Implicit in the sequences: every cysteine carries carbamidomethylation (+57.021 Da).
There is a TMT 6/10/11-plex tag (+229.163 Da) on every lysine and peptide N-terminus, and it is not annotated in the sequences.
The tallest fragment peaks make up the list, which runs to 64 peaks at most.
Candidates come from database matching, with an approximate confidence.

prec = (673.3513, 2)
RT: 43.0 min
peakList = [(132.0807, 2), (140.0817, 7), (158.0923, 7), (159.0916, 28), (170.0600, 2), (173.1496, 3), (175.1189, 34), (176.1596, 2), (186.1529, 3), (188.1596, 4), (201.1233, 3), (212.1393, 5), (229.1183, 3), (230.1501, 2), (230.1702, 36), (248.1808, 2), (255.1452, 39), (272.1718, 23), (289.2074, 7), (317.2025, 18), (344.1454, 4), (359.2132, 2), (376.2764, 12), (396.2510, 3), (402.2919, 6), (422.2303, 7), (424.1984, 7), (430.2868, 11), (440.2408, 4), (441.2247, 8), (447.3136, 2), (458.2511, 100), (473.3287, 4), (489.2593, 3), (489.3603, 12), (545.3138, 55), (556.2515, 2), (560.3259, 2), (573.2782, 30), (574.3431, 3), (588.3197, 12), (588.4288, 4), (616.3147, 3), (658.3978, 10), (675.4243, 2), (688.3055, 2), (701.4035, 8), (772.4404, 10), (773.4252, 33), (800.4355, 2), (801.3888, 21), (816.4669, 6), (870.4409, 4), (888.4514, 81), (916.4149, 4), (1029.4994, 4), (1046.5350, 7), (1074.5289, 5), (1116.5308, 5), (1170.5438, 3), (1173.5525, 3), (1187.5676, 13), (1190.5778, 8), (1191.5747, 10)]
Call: SLDLDDWPR
Est. probability: 0.99
Could also be: none close
Calculated monoisotopic mass: 1344.6877 Da; Source protein: Arf-GAP with GTPase, ANK repeat and PH domain-containing protein 2 (Agap2, Q8CGU4); Residues: 979-987; Protein's organism: Rattus norvegicus; Measured neutral mass: 1344.688 Da; Residues the ladder does not order: none
Peak annotations: 175.1189: y1, 272.1718: y2, 458.2511: y3, 573.2782: y4, 688.3055: y5, 801.3888: y6, 916.4149: y7, 1029.4994: y8, 317.2025: b1, 430.2868: b2, 545.3138: b3, 658.3978: b4, 773.4252: b5, 888.4514: b6, 1074.5289: b7, 158.0923: y1-NH3, 255.1452: y2-NH3, 440.2408: y3-H2O, 441.2247: y3-NH3, 556.2515: y4-NH3, 870.4409: b6-H2O, 289.2074: a1, 402.2919: a2, 1046.5350: a7, 201.1233: LD-CO internal, 229.1183: LD internal, 344.1454: DLD internal, 159.0916: W immonium, 230.1702: cleaved tag

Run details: The sample derives from Rattus norvegicus. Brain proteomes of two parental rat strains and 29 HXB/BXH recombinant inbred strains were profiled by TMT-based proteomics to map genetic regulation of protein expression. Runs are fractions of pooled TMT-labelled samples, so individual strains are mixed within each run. The sample was digested using trypsin. Note that the data were acquired on Orbitrap Fusion with HCD fragmentation.